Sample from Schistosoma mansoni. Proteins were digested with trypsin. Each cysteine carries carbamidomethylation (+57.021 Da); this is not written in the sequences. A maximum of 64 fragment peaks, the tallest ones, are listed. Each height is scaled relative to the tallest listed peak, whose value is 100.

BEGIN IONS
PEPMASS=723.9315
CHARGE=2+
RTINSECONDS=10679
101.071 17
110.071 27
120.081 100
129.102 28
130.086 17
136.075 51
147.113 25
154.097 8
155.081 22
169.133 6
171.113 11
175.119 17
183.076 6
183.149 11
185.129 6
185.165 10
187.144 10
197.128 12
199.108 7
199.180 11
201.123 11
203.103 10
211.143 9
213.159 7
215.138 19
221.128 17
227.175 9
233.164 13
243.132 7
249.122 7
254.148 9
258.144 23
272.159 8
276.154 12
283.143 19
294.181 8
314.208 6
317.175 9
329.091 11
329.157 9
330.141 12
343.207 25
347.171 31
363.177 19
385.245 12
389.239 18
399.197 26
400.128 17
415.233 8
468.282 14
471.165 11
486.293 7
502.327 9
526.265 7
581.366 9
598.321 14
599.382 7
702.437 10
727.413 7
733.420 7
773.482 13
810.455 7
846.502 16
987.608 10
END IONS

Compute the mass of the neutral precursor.
(m/z − 1.00728) × 2 = 1445.848 Da.

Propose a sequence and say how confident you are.
1. QAFITLASLIIEK | 99%

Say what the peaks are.
a(1) = 101.07; Imm-F = 120.08; y(1)-H2O = 129.10; y(1)-NH3 = 130.09; y(1) = 147.11; b(2)-NH3 = 183.08; internal-LAS-H2O = 254.15; y(2)-H2O = 258.14; internal-LAS = 272.16; y(2) = 276.15; internal-SLI = 314.21; b(3)-H2O = 329.16; b(3)-NH3 = 330.14; y(6)-NH3++ = 343.21; b(3) = 347.17; internal-LASL = 385.25; y(3) = 389.24; y(4) = 502.33; y(6) = 702.44; b(7)-H2O = 727.41; y(7) = 773.48; y(9) = 987.61

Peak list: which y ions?
y1, y2, y3, y4, y6, y7 and y9.

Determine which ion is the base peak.
The ion observed at m/z 120.081 is Imm-F. It represents the immonium ion of phenylalanine.

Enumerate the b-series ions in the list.
b3.

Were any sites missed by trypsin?
No site was missed.